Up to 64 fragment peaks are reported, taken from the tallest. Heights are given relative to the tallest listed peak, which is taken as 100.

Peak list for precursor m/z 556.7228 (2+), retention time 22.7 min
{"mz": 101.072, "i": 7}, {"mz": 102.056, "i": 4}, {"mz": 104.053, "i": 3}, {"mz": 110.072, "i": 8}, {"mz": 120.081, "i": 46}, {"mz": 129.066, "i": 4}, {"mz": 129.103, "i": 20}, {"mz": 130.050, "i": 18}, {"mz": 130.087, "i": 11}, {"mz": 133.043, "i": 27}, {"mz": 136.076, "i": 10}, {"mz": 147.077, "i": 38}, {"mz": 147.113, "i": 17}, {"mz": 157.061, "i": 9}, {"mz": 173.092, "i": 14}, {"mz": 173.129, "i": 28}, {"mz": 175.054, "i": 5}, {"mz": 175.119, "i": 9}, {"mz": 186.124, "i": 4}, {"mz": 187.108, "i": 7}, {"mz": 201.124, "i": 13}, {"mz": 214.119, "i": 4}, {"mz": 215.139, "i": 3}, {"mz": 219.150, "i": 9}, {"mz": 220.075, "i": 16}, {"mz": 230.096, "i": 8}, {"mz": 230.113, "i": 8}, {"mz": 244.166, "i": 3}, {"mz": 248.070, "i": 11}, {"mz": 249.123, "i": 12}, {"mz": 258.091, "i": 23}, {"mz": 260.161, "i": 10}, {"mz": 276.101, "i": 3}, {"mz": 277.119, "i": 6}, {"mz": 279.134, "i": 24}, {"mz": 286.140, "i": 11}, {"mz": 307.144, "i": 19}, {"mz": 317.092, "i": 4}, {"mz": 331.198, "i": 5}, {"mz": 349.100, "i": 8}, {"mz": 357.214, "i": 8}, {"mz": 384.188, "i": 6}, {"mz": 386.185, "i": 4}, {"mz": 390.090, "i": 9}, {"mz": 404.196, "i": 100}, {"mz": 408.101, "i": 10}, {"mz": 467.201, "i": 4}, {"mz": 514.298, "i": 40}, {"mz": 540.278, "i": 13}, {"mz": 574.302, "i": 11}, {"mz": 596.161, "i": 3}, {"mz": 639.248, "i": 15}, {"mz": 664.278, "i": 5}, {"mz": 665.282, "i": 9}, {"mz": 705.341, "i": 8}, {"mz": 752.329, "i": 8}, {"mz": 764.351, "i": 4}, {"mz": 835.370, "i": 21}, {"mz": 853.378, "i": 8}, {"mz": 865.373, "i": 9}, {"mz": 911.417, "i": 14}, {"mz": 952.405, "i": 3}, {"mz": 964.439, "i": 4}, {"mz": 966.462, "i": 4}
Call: C[Carbamidomethyl]SC[Carbamidomethyl]MGIPC[Carbamidomethyl]K
Confidence in the match: near certain, 99%
Elemental formula: C42H73N13O14S4 | Calculated monoisotopic mass: 1111.4283 Da | Share of listed intensity explained: 36% | Bond coverage: 8 of 8 | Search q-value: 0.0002 | Observed mass: 1111.431 Da
Peak labels:
104.053,immonium M
129.103,y1-H2O+
130.087,y1-NH3+
133.043,a1+
147.113,y1+
220.075,a2+
248.070,b2+
307.144,y2+
349.100,int(C[Carbamidomethyl]MG)
386.185,y3-H2O+
390.090,b3-H2O+
404.196,y3+
408.101,b3+
574.302,y5+
596.161,b5+
705.341,y6+
865.373,y7+
952.405,y8+

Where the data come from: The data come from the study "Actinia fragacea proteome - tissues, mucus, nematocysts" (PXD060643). Sample species: Actinia fragacea. Sample conditions: extract: SDT buffer protein extract, trypsin digest. The digesting enzyme was trypsin. Note that the data were acquired on Q Exactive HF with HCD fragmentation.